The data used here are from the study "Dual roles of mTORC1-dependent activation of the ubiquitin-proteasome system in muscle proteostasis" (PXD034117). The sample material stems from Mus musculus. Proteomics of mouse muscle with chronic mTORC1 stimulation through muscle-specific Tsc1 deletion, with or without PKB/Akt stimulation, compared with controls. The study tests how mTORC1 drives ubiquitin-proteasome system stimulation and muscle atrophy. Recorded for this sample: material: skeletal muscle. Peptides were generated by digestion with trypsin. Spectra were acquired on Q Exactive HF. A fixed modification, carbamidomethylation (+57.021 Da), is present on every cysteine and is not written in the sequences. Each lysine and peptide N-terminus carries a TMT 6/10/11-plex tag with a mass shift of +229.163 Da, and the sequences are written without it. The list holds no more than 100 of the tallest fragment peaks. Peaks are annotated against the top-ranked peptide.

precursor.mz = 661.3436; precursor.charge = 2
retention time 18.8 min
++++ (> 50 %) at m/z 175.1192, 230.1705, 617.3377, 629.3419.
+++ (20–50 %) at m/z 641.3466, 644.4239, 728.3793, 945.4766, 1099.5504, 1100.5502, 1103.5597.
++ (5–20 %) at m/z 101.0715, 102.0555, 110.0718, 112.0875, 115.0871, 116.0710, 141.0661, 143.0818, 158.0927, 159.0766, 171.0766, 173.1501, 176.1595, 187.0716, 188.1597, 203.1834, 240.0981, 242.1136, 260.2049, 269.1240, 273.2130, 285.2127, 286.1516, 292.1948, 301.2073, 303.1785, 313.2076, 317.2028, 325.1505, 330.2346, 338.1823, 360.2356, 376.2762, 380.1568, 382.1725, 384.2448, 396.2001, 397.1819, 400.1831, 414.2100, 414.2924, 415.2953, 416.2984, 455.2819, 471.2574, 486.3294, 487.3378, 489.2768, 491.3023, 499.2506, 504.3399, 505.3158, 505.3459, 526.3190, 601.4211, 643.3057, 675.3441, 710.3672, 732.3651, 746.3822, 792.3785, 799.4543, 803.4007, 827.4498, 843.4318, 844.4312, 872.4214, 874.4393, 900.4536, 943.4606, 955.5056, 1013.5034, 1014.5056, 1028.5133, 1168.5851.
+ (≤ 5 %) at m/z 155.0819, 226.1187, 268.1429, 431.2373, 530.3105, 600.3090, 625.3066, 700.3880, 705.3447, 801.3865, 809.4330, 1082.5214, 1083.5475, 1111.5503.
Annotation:
mz,ion
101.0715,imm(Q)
112.0875,imm(R-NH3)
158.0927,y1-NH3
175.1192,y1
230.1705,intact tag
286.1516,y2-NH3
303.1785,y2
384.2448,b2-CH4SO
414.2100,y3-NH3
431.2373,y3
455.2819,b3-CH4SO
526.3190,b4-CH4SO
530.3105,y4
600.3090,y5-NH3
617.3377,y5
629.3419,parent-CH4SO 2+
641.3466,b5-CH4SO
705.3447,b5
728.3793,b6-CH4SO
732.3651,y6
792.3785,b6
803.4007,y7
827.4498,b7-CH4SO
874.4393,y8
945.4766,y9
955.5056,b8-CH4SO
Proposed sequence: M[Oxidation]AAADSVQQR
How sure: very high
PTMs: oxidation on M1
Elemental formula: C50[13C]4H93N16[15N]O19S
Calculated mass: 1320.6659 Da
Error: +5.1 ppm
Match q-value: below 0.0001
Protein's organism: Mus musculus
Measured neutral mass: 1320.673 Da
Order not shown by the fragments: none